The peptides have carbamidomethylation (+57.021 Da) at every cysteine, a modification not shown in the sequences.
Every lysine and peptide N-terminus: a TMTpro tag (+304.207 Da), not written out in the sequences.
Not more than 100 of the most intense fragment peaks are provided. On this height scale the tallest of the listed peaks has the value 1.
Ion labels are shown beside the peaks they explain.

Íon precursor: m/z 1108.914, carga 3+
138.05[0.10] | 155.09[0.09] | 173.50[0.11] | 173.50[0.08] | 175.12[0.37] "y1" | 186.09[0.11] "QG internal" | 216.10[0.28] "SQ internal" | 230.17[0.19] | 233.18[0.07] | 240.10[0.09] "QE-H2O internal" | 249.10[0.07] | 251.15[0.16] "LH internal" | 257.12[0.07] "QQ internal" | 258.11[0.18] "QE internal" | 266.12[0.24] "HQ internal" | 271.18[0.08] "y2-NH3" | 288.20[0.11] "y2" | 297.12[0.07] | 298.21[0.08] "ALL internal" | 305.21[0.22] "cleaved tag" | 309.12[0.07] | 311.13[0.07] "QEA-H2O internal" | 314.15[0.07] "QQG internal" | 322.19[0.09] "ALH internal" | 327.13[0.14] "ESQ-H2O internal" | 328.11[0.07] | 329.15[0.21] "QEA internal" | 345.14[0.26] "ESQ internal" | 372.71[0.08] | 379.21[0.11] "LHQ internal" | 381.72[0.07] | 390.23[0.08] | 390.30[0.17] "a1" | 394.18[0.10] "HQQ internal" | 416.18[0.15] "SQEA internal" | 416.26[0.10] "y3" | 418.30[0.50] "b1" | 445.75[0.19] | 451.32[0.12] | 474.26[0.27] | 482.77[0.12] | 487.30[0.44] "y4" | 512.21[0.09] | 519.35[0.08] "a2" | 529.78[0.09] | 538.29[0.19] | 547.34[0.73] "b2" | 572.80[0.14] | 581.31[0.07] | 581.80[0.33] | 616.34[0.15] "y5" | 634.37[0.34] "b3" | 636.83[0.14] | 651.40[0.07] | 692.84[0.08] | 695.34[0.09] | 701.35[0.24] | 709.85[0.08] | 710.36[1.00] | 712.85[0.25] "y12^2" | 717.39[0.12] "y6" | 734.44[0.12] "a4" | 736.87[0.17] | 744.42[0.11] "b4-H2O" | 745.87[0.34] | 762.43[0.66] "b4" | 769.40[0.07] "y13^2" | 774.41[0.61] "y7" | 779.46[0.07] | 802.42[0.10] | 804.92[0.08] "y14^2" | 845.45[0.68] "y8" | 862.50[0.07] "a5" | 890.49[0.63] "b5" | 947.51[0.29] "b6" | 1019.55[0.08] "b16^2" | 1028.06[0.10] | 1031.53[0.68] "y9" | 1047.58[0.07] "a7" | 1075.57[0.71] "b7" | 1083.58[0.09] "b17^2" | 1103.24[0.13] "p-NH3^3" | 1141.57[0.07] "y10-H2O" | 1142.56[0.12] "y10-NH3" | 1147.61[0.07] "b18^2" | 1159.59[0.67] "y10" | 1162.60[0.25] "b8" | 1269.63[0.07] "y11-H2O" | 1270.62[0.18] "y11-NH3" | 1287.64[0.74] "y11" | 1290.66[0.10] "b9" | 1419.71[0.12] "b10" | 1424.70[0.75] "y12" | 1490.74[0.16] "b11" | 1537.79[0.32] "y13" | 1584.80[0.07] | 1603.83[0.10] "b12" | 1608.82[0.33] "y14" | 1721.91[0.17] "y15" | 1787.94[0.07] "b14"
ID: LESQQGQSQEALLALHQQWAGTEAQLR
Assignment confidence: firm
Monoisotopic mass: 3323.7183 Da
Matched intensity: 74%
Bonds covered: 26 of 26
Precursor neutral mass: 3323.720 Da
Order taken from the database: none

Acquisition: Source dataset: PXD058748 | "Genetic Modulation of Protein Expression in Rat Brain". Organism of origin: Rattus norvegicus. The sample: material: whole brain. Protein digestion was performed with trypsin. Mass spectrometer Orbitrap Fusion, fragmentation HCD.